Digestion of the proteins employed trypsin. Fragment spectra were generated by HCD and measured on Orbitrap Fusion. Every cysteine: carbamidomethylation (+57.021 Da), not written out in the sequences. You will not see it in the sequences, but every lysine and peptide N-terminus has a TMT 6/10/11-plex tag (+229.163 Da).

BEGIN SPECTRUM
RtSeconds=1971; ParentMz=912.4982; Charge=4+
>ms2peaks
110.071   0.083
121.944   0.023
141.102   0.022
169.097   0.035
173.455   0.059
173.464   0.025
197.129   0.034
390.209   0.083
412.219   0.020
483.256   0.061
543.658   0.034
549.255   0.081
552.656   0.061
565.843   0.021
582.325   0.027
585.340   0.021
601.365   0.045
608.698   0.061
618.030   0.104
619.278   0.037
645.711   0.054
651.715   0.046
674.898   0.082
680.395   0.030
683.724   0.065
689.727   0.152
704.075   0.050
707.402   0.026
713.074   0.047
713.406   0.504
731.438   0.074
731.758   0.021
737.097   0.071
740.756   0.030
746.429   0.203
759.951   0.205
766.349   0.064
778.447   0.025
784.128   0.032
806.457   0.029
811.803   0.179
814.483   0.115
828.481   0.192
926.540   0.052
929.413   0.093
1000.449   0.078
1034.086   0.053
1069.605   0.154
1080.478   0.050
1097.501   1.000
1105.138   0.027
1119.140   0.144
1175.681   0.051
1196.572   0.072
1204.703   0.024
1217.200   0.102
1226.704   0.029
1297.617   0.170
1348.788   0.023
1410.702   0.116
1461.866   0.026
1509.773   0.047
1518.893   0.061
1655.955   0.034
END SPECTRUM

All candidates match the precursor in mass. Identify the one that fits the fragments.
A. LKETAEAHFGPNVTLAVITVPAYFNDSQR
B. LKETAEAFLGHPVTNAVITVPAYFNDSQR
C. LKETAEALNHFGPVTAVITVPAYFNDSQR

B, which is LKETAEAFLGHPVTNAVITVPAYFNDSQR. Matches (b and y ions) = 21 for A, 33 for B and 21 for C.

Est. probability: 99%
Annotated peaks: 1097.501: y9, 713.406: b16^3, 759.951: b10^2, 746.429: b17^3, 828.481: b11^2, 1297.617: y11, 1069.605: b16^2, 689.727: b15^3, 1119.140: b17^2, 1410.702: y12, 618.030: b13^3, 1217.200: b19-18^2, 929.413: y7, 110.071: immonium H, 390.209: y3, 674.898: b8^2, 549.255: y9^2, 1000.449: y8, 731.438: b9^2, 1196.572: y10, 766.349: y6, 483.256: internal PVTNA, 1518.893: b10, 552.656: b11^3, 1034.086: b15^2, 926.540: b13^2, 1175.681: b18^2, 1080.478: y9-17, 1509.773: y13, 651.715: b14^3, 601.365: b7^2, 619.278: y5, 169.097: internal PA, 197.129: internal PV, 1655.955: b11, 784.128: b18^3, 582.325: internal PVTNAV, 1461.866: b9, 1348.788: b8, 141.102: internal PA-28, 565.843: b6^2, 412.219: internal PVTN